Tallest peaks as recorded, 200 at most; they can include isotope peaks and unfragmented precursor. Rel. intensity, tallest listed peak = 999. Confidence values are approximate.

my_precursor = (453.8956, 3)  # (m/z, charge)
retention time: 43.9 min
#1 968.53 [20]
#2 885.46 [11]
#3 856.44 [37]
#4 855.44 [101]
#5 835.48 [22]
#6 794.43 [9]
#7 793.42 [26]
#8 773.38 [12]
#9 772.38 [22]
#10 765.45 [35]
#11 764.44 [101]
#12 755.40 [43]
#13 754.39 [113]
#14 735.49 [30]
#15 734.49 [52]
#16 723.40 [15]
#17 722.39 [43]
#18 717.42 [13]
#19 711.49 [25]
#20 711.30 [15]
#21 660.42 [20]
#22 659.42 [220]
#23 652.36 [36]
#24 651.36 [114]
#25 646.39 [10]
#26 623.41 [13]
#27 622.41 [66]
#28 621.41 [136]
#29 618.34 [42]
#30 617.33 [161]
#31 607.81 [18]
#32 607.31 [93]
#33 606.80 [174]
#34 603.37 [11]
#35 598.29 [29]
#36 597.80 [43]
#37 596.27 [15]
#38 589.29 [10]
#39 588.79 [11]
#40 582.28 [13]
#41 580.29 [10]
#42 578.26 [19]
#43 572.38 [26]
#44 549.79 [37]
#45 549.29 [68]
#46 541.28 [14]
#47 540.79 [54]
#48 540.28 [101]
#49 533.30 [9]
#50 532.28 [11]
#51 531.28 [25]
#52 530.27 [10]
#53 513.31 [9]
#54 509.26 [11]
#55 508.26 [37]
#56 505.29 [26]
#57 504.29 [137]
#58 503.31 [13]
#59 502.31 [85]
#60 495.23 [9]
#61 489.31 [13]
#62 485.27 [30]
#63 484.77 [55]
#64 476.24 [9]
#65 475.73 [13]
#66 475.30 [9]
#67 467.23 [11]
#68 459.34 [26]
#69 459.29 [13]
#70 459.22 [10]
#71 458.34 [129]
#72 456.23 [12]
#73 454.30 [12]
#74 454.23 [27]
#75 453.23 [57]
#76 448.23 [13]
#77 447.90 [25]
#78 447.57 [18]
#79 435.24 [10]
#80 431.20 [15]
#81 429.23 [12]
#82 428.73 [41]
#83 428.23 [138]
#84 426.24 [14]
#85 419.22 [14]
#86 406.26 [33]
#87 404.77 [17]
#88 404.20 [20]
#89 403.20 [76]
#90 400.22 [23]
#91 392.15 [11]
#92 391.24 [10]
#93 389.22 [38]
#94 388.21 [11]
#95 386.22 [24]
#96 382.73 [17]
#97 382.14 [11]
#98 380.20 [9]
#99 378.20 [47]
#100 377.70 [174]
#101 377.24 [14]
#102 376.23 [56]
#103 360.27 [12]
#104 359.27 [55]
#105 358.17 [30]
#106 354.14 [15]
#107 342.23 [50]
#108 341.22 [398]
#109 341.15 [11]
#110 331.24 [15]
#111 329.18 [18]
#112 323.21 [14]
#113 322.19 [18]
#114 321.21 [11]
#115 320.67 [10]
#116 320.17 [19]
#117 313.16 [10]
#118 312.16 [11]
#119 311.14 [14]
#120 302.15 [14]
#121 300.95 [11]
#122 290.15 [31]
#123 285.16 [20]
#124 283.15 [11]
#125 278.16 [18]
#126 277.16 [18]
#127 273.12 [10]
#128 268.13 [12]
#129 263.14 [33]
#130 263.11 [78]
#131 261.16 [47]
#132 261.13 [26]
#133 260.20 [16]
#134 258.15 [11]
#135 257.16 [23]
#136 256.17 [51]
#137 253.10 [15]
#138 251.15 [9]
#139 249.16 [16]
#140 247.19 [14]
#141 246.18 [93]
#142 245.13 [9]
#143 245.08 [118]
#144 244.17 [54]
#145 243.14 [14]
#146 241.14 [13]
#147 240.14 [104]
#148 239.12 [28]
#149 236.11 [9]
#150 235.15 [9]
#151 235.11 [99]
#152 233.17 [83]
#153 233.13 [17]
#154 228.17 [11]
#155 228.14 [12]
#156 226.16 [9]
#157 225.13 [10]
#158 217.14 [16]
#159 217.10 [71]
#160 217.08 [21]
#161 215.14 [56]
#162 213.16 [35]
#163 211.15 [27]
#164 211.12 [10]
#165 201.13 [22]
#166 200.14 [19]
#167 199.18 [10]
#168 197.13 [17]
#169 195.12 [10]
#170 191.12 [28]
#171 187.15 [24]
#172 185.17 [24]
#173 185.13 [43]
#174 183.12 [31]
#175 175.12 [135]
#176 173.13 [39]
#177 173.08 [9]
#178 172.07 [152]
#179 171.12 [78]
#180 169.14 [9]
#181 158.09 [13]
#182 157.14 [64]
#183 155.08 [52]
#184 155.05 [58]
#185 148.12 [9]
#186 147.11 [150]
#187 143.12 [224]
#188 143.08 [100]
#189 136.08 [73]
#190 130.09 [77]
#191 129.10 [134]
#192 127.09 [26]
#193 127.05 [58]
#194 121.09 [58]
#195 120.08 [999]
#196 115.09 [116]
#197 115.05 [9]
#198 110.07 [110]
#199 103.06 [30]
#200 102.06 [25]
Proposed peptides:
#1 FDELTHDLVDR | 0.99
Modifications: none | Precursor error: +13.5 ppm | Matched intensity: 37%
Identified fragments: imm(E) at 102.06; imm(H) at 110.07; imm(F) at 120.08; imm(F)+i at 121.09; y1-NH3 at 158.09; y1 at 175.12; y3(2+) at 195.12; a2 at 235.11; a2+i at 236.11; b2 at 263.11; y2-NH3 at 273.12; y2 at 290.15; THD internal at 354.14; DEL internal at 358.17; y6(2+) at 377.70; y6(2+)+i at 378.20; y3 at 389.22; b3 at 392.15; y7-H2O(2+) at 419.22; y7(2+) at 428.23; y7(2+)+i at 428.73; y7(2+)+2i at 429.23; DELT internal at 459.22; LTHD internal at 467.23; y8(2+) at 484.77; y8(2+)+i at 485.27; y4 at 502.31; y4+i at 503.31; y9-H2O(2+) at 540.28; y9-H2O(2+)+i at 540.79; y9-H2O(2+)+2i at 541.28; y9(2+) at 549.29; y9(2+)+i at 549.79; y10-H2O(2+) at 597.80; y10(2+) at 606.80; y10(2+)+i at 607.31; y10(2+)+2i at 607.81; y5 at 617.33; y5+i at 618.34; y6 at 754.39; y6+i at 755.40; y7 at 855.44; y7+i at 856.44; y8 at 968.53
Probable co-eluting peptide: AALFYPPK/2 at m/z 453.76, with b2 at 143.08; y1 at 147.11; y2 at 244.17; b3 at 256.17; y3 at 341.22; y4 at 504.29; y5 at 651.36; y6 at 764.44; y7 at 835.48

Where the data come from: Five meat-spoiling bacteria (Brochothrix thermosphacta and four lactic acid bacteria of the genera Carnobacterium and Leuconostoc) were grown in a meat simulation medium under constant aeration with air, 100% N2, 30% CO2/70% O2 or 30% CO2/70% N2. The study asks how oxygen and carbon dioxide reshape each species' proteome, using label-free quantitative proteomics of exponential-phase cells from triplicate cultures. The digesting enzyme was trypsin. Acquired on Q Exactive HF-X with HCD.